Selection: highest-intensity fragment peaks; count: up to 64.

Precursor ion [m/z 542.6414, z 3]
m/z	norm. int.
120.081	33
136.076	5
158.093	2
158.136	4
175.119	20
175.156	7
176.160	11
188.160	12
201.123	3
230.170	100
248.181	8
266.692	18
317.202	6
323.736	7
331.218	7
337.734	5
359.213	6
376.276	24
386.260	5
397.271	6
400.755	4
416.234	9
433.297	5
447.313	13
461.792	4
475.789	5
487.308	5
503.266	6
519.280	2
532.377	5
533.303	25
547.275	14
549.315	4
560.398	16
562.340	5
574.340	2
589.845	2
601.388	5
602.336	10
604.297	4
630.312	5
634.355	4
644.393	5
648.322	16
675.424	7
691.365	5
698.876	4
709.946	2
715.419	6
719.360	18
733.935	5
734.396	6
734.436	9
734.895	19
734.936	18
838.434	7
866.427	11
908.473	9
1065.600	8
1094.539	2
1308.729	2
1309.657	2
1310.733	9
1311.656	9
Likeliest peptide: (+229.16)-EGMTAFVEK(+229.16)R - 99%
Chemical formula: C66[13C]8H122N16[15N]2O20S | Matched intensity: 45% | Bond coverage: 8 of 9 | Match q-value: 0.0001 | Source protein: Enoyl-CoA hydratase, mitochondrial (Echs1, Q8BH95) | Taxon: Mus musculus | Stretches of unproven order: V7-E8
Fragment annotation:
| m/z | ion |
|---|---|
| 230.170 | intact tag |
| 120.081 | imm(F) |
| 175.119 | y1 |
| 719.360 | b5 |
| 266.692 | y2(2+) |
| 648.322 | b4 |
| 547.275 | b3 |
| 866.427 | b6 |
| 416.234 | b2 |
| 838.434 | a6 |
| 359.213 | b1 |
| 532.377 | y2 |
| 691.365 | a5 |
| 644.393 | y3-NH3 |
| 630.312 | b4-H2O |
| 634.355 | y9(2+) |
| 158.093 | y1-NH3 |
| 1094.539 | b8 |
| 519.280 | a3 |

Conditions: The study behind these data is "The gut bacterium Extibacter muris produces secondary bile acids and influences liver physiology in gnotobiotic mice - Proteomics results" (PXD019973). The sample comes from Mus musculus. Sample details: material: liver. The protease used was trypsin. Instrument | Q Exactive HF.